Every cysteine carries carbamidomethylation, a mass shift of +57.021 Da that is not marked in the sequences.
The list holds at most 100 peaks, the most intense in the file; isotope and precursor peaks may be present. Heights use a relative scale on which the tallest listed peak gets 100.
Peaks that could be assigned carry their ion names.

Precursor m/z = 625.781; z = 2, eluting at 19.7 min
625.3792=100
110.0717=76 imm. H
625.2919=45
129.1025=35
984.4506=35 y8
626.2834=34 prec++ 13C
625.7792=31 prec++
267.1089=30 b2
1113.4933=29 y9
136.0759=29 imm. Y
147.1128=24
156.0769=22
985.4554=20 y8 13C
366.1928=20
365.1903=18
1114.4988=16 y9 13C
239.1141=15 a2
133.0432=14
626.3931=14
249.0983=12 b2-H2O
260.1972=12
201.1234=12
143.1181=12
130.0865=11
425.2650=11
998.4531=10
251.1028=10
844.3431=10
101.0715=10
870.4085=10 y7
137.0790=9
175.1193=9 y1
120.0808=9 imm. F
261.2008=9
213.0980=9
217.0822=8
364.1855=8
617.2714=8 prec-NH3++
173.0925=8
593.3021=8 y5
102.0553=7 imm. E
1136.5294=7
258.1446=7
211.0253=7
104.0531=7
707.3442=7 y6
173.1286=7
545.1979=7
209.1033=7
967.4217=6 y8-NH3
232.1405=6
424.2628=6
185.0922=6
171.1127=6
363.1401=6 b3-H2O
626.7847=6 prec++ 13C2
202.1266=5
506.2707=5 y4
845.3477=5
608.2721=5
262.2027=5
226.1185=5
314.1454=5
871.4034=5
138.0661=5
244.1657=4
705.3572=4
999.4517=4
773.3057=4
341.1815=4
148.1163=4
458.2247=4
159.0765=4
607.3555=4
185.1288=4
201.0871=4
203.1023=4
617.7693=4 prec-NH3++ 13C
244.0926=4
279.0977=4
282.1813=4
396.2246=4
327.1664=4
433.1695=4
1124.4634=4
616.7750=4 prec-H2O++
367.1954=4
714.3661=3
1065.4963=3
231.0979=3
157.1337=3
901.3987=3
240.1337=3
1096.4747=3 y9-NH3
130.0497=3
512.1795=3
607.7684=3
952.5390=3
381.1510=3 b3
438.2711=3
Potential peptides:
1) HENYNSPFSR (99%)
Modifications: none
Elemental formula: C54H75N17O18
Explained intensity: 39%
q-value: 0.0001
Observed mass: 1249.547 Da
Specificity: one end was not made by the enzyme

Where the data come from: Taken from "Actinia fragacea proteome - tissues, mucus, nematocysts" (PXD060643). Material from Actinia fragacea was analysed. The sample: extract: SDT buffer protein extract, trypsin digest. Protein cleavage by trypsin. MS/MS on Q Exactive HF, fragmentation by HCD.